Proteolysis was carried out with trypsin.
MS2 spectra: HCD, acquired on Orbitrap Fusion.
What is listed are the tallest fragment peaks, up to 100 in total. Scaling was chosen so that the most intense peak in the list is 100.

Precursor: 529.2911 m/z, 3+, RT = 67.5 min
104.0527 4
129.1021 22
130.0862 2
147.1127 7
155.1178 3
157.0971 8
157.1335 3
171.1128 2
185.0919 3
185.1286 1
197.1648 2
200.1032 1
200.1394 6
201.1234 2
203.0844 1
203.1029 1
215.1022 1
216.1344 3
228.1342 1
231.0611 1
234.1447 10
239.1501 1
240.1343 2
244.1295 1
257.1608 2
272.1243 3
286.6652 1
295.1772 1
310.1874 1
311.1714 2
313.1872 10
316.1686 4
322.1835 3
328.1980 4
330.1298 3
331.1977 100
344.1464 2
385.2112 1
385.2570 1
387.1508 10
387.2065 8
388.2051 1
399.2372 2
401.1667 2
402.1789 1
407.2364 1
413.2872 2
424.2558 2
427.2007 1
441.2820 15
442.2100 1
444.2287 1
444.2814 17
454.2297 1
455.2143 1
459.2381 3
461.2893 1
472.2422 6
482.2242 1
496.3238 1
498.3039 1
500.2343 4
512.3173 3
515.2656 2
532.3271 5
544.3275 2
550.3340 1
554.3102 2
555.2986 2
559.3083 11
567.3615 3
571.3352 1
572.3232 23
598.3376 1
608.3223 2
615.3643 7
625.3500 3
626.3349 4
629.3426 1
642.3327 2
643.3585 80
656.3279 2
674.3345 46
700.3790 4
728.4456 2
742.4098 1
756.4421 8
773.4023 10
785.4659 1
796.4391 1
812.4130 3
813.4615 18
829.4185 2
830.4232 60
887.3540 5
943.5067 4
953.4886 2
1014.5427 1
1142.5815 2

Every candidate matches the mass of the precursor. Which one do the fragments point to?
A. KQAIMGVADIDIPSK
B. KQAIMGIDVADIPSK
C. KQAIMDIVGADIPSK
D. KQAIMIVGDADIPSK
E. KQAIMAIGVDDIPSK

E.

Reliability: firm
Identified fragments:
104.05	immonium M
129.10	y1-H2O
130.09	y1-NH3
147.11	y1
157.10	y3-H2O 2+
157.13	int AI-CO
171.11	int IG
185.09	int PS
185.13	int AI
200.10	int QA
203.08	int MA
215.10	int VD
216.13	y2-H2O
231.06	int DD
234.14	y2
239.15	b2-H2O
240.13	b2-NH3
257.16	b2
272.12	int GVD
286.67	b5 2+
310.19	b3-H2O
311.17	b3-NH3
313.19	y3-H2O
316.17	int AIM
322.18	b6 2+
328.20	b3
330.13	int VDD
331.20	y3
344.15	int DDI
385.21	int IGVD
387.15	int GVDD
387.21	y7 2+
407.24	b8 2+
413.29	a4
424.26	b4-NH3
441.28	b4
444.23	int QAIM
444.28	y4
544.33	a5
554.31	b5-H2O
555.30	b5-NH3
559.31	y5
572.32	b5
615.36	a6
625.35	b6-H2O
626.33	b6-NH3
643.36	b6
656.33	y6-H2O
674.33	y6
728.45	a7
756.44	b7
773.40	y7
785.47	a8
796.44	b8-NH3
812.41	y8-H2O
813.46	b8
830.42	y8
943.51	y9
1014.54	y10
1142.58	b11
Probably mixed in: NIEEWPLR/2 at m/z 528.78, with b2 228.13, y3 385.26, y4 571.34, y5 700.38, y6 829.42